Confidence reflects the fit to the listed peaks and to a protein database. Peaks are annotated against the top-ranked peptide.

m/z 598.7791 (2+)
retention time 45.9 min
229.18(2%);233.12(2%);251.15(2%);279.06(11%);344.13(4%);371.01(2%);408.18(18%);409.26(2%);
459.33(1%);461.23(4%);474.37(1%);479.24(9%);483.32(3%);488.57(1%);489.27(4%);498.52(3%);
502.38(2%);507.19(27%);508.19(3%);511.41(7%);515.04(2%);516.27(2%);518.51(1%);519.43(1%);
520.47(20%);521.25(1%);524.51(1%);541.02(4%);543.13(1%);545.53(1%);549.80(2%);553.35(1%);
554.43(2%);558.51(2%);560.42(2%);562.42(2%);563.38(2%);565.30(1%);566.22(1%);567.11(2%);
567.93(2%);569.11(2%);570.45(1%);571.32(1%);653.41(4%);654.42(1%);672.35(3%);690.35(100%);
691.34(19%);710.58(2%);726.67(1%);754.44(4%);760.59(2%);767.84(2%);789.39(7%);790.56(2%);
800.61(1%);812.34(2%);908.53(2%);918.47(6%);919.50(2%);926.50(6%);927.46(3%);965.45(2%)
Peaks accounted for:
y6: 690.35
y7 +V: 789.39
y8 +E: 918.47
b2 +YD: 279.06
b3 +E: 408.18
b4 +V: 507.19
y6-H2O: 672.35
b4-H2O: 489.27
a4: 479.24
b3 isotope: 409.26
b4 isotope: 508.19
y6 isotope: 691.34
y7 isotope: 790.56
y8 isotope: 919.50
Sequence: YDEVPGPEYK, 90%
PTMs: none | Theoretical neutral mass: 1195.5397 Da | Backbone bonds with an ion: 3 of 9 | Residues the ladder does not order: Y1-D2, P5-K10

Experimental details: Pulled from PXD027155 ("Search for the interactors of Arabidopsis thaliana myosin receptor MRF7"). The sample under study is from Arabidopsis thaliana. Recorded for this sample: strain: Col-0; material: whole seedlings; genotype: overexpression of GFP-ΔMRF7 (lacking DUF593); treatment: GFP-Trap pull-down; time: 2 weeks; medium: half-strength MS agar; extract: GFP-Trap co-immunoprecipitate, in-gel trypsin digest. The digest was prepared with trypsin. The mass spectrometer used was LTQ Orbitrap Velos, with CID as the fragmentation method. Low-resolution MS/MS; allow 0.5 m/z on fragment masses.